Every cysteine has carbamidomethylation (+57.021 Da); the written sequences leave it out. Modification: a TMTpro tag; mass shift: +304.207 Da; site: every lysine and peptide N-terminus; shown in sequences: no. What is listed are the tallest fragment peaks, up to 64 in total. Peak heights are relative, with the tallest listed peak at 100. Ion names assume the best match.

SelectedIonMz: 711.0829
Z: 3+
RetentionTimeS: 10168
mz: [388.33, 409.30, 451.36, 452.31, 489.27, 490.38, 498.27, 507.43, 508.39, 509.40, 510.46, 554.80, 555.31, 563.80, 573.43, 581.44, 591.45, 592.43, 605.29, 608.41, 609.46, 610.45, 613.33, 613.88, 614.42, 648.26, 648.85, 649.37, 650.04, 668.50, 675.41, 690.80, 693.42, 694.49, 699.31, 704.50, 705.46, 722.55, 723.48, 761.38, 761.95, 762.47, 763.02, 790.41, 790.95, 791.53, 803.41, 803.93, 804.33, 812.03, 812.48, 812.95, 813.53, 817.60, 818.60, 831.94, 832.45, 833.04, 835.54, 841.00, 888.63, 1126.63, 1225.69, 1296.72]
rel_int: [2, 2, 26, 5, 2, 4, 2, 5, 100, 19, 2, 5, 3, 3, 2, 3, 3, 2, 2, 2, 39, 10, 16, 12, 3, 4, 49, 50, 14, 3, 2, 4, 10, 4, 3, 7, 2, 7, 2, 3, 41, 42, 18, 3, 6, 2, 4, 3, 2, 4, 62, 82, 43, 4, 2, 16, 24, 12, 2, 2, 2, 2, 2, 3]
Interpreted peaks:
mz,ion
451.36,y1
508.39,y2
609.46,y3
722.55,y4
581.44,b2
668.50,b3
1126.63,b7
563.80,b7++
1225.69,b8
613.33,b8++
1296.72,b9
648.85,b9++
761.95,b11++
812.95,b12++
841.00,b13++
490.38,y2-H2O
591.45,y3-H2O
704.50,y4-H2O
817.60,y5-H2O
554.80,b7-H2O++
831.94,b13-H2O++
452.31,y1 13C
509.40,y2 13C
610.45,y3 13C
705.46,y4-H2O 13C
723.48,y4 13C
818.60,y5-H2O 13C
Best match: YISPETMVALLTGK (confidence 99%)
Cleavages seen: 9 of 13; From protein: M-phase inducer phosphatase 2 (CDC25B, P30305); Protein positions: 414-427; Organism: Homo sapiens; Order not shown by the fragments: Y1-I2, P4-M7

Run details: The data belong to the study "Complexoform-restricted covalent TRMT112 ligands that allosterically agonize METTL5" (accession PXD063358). The sample is from Homo sapiens. Recorded for this sample: strain: Ramos; material: cells; extract: streptavidin enrichment of probe-labelled proteins (protein-directed ABPP); method: TMT multiplex, MS3, Orbitrap; multiplexed conditions: DMSO or competitors FWG-1A, FWG-1B, FWG-2A, FWG-2B (50 µM, 3 h) followed by alkyne probes FWG-3A, FWG-3B, FWG-4A, FWG-4B (10 µM, 1 h); fraction: 01. The protease used was trypsin. These are CID spectra. Fragments were measured at unit resolution, so match them within 0.5 m/z.